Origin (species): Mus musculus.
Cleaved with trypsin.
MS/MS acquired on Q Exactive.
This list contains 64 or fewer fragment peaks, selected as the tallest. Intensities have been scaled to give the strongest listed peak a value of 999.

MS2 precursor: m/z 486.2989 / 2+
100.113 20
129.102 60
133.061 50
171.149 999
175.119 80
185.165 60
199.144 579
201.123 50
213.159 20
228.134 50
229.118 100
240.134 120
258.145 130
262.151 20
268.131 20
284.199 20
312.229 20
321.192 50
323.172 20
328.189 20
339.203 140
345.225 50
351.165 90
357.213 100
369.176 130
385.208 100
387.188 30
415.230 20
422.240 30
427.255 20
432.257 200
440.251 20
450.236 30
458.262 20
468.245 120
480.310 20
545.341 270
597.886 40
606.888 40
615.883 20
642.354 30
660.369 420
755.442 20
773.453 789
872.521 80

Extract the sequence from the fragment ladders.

Neutral mass 970.583 Da (precursor m/z 486.2989, 2+).

y ladder (C-terminus first), start = water + proton (19.018):
y1 175.119: +156.101 = R
y3 345.225: +170.106 = tentatively A + V, or G + L/I, order unknown
y4 432.257: +87.032 = S
y5 545.341: +113.084 = L/I
y6 660.369: +115.028 = a gap consistent with D
y7 773.453: +113.084 = L/I
y8 872.521: +99.068 = V
From: last y ion; to: whole peptide (MH+); difference: 99.07 = V

b series (read from the N-terminus; start 1.007, a proton):
b2 199.144: +198.137 = a gap consistent with V + V
b3 312.229: +113.085 = L/I
b4 427.255: +115.026 = a gap consistent with D

Reading, N- to C-terminus: VVL[115.026 Da]LS[170.106 Da]R (unresolved stretches are given as masses). Any L could be I.

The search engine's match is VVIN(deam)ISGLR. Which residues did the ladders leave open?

115.026 = N(deam) (calculated 115.027)
170.106 = GL (calculated 170.106)
Total: 970.581 Da calculated, 970.583 Da from the precursor.

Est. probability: 0.99
Peak annotations: 171.149 is a2, 175.119 is y1, 185.165 is VI-CO internal, 199.144 is b2, 201.123 is IS internal, 213.159 is VI internal, 229.118 is IN(deam) internal, 240.134 is ISG-H2O internal, 258.145 is ISG internal, 312.229 is b3, 328.189 is VIN(deam) internal, 345.225 is y3, 415.230 is y4-NH3, 427.255 is b4, 432.257 is y4, 545.341 is y5, 642.354 is y6-H2O, 660.369 is y6, 755.442 is y7-H2O, 773.453 is y7, 872.521 is y8